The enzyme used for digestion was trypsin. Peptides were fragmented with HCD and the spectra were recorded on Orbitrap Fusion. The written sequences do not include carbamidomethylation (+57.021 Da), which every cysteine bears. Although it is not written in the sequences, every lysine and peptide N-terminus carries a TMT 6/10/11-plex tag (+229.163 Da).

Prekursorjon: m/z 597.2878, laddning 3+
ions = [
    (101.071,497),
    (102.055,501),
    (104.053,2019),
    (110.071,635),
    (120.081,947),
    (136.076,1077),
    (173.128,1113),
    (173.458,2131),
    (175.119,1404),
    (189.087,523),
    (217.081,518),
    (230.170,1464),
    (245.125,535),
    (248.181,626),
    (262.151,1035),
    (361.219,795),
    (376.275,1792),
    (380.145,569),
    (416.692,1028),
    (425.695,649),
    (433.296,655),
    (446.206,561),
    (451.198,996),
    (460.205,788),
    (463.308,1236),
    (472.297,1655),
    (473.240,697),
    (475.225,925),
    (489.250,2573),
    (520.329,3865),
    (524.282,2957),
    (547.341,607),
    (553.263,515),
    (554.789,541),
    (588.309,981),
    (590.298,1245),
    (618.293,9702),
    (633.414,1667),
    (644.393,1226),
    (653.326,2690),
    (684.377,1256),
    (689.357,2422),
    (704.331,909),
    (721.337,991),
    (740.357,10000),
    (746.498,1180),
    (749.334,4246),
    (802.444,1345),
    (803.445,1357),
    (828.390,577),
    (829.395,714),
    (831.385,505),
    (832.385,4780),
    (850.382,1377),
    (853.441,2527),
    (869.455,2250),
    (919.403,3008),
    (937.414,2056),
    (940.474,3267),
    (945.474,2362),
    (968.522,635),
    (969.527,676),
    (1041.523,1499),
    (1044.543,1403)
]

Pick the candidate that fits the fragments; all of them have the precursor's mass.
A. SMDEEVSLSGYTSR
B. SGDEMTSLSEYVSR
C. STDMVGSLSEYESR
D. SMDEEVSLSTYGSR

The answer is B.

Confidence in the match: very strong, 99%
Identified fragments: 175.119 (y(1)) | 262.151 (y(2)) | 361.219 (y(3)) | 524.282 (y(4)) | 653.326 (y(5)) | 740.357 (y(6)) | 853.441 (y(7)) | 940.474 (y(8)) | 1041.523 (y(9)) | 489.250 (b(3)) | 618.293 (b(4)) | 749.334 (b(5)) | 850.382 (b(6)) | 937.414 (b(7)) | 245.125 (y(2)-NH3) | 919.403 (b(7)-H2O) | 590.298 (a(4)) | 721.337 (a(5)) | 189.087 (int(TS)) | 217.081 (int(SE)) | 380.145 (int(SEY)) | 102.055 (E immonium) | 104.053 (M immonium) | 136.076 (Y immonium) | 230.170 (whole tag)